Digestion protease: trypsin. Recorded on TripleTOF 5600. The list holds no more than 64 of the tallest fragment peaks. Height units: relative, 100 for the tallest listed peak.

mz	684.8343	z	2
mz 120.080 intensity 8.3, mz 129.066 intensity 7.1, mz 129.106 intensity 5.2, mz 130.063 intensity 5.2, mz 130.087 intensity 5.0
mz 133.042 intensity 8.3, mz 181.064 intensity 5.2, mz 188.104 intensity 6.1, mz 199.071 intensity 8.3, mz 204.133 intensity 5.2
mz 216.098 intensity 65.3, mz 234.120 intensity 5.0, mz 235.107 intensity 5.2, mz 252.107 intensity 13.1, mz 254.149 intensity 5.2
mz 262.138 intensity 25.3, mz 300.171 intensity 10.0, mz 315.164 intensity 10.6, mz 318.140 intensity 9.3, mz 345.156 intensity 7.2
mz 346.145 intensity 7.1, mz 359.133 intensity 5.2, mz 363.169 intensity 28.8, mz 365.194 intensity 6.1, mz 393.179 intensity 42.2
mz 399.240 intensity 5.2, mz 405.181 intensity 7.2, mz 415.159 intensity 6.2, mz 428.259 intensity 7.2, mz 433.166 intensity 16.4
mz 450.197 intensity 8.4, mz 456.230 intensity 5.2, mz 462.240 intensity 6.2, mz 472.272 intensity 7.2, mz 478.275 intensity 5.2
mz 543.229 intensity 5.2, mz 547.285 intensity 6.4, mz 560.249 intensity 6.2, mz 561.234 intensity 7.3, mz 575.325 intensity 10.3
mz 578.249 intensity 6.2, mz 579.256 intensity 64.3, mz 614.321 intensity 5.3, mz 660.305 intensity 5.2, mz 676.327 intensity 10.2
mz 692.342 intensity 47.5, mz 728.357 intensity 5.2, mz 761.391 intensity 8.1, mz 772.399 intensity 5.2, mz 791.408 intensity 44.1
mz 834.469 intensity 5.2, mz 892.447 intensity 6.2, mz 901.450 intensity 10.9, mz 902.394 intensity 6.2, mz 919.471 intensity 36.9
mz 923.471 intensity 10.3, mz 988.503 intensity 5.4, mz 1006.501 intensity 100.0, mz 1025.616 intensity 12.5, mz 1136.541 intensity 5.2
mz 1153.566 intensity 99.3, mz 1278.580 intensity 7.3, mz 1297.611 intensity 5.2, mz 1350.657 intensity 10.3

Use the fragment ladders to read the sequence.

Precursor m/z 684.8343 at 2+ works out to 1367.654 Da neutral mass.

y series, read from the C-terminus, starting from water plus a proton (19.018):
y2 262.138: +243.120 = maybe D + K, or G + W, or R + S; order not shown
y3 393.179: +131.041 = M
y4 579.256: +186.077 = W
y5 692.342: +113.086 = L/I
y6 791.408: +99.066 = V
y7 919.471: +128.063 = Q
y8 1006.501: +87.030 = S
y9 1153.566: +147.065 = F
Last y ion to whole peptide (MH+): 215.10 = maybe N + T, or Q + S; order not shown

Start at 1.007 (a proton) and follow the b series from the N-terminus:
b2 216.098: +215.091 = maybe N + T, or Q + S; order not shown
b3 363.169: +147.071 = F
b4 450.197: +87.028 = S
b5 578.249: +128.052 = Q

Putting the steps together: [gap 215.091]FSQVLWM[gap 243.120]. This is not a full sequence. L is written for L/I.

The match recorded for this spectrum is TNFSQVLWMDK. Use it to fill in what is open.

Gap 215.091 -> TN (215.091)
Gap 243.120 -> DK (243.122)
Whole peptide: calculated 1367.654 Da, measured 1367.654.

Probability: 99%
Annotation: [(120.080, "F immonium"), (130.087, "y1-NH3"), (188.104, "a2"), (199.071, "b2-NH3"), (216.098, "b2"), (235.107, "internal FS"), (262.138, "y2"), (300.171, "internal LW"), (315.164, "internal SQV"), (345.156, "b3-H2O"), (346.145, "b3-NH3"), (363.169, "b3"), (393.179, "y3"), (399.240, "internal VLW"), (433.166, "b4-NH3"), (450.197, "b4"), (560.249, "b5-H2O"), (561.234, "b5-NH3"), (578.249, "b5"), (579.256, "y4"), (660.305, "b6-NH3"), (676.327, "precursor-NH3++"), (692.342, "y5"), (772.399, "b7-H2O"), (791.408, "y6"), (901.450, "y7-H2O"), (919.471, "y7"), (988.503, "y8-H2O"), (1006.501, "y8"), (1136.541, "y9-NH3"), (1153.566, "y9")]